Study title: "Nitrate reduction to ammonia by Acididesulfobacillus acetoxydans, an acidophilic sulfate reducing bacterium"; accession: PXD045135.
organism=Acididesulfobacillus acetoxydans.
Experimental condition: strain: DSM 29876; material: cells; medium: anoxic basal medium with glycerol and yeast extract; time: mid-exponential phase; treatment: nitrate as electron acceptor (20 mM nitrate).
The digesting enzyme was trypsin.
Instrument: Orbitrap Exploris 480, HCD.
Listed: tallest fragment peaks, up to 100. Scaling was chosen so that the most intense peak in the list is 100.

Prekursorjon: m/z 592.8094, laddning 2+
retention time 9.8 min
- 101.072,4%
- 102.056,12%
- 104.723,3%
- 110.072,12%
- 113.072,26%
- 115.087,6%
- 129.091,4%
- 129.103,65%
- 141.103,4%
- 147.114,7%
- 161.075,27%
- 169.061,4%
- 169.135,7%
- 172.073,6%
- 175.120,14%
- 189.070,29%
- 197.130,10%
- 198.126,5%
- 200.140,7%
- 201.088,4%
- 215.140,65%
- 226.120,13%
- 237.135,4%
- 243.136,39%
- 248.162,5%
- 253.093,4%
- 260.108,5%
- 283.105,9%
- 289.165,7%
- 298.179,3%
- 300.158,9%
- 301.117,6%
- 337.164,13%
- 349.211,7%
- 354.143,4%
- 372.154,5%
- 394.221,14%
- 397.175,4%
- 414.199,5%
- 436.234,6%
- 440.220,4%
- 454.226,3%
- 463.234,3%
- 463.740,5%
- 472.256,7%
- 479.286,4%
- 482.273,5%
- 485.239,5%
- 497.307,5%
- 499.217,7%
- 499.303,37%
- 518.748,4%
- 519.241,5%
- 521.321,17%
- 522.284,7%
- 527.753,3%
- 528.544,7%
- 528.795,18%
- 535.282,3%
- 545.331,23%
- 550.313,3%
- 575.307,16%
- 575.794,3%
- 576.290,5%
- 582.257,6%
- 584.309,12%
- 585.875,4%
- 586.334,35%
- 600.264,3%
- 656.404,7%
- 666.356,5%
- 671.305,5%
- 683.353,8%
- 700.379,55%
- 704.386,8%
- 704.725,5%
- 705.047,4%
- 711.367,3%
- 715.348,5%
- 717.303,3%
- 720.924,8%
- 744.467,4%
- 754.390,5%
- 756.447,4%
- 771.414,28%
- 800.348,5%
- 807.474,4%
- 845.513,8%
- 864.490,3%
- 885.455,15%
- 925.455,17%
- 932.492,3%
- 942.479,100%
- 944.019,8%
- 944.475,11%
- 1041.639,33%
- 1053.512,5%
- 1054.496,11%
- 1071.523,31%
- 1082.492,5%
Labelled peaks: 102.056 immonium E, 172.073 internal-GN, 175.120 y(1)+, 215.140 a(2)+, 243.136 b(2)+, 283.105 internal-EGN-H2O, 289.165 y(2)+, 298.179 internal-SPL, 300.158 b(3)+, 301.117 internal-EGN, 372.154 internal-EGNA, 397.175 b(4)-NH3+, 414.199 b(4)+, 463.234 y(9)-NH3++, 482.273 y(4)-NH3+, 485.239 b(5)+, 499.303 y(4)+, 527.753 y(10)-NH3++, 582.257 b(6)-NH3+, 586.334 y(5)+, 683.353 y(6)-NH3+, 700.379 y(6)+, 754.390 y(7)-NH3+, 771.414 y(7)+, 885.455 y(8)+, 925.455 y(9)-NH3+, 942.479 y(9)+, 1053.512 y(10)-H2O+, 1054.496 y(10)-NH3+, 1071.523 y(10)+
Sequences that fit:
1) IEGNANSPLNR, 0.99
Modified residues: none
Backbone bonds with an ion: 9 of 10
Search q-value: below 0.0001
Precursor neutral mass: 1183.604 Da
Order taken from the database: P8-L9
Looks chimeric with: GMAPQGTDTAEAAKPVTAKPVTTK [z=4] - 147.114 y(1)+, 189.070 b(2)+, 248.162 y(2)+, 260.108 b(3)+, 349.211 y(3)+, 545.331 y(5)+, 744.467 y(7)+, 845.513 y(8)+, 1041.639 y(10)+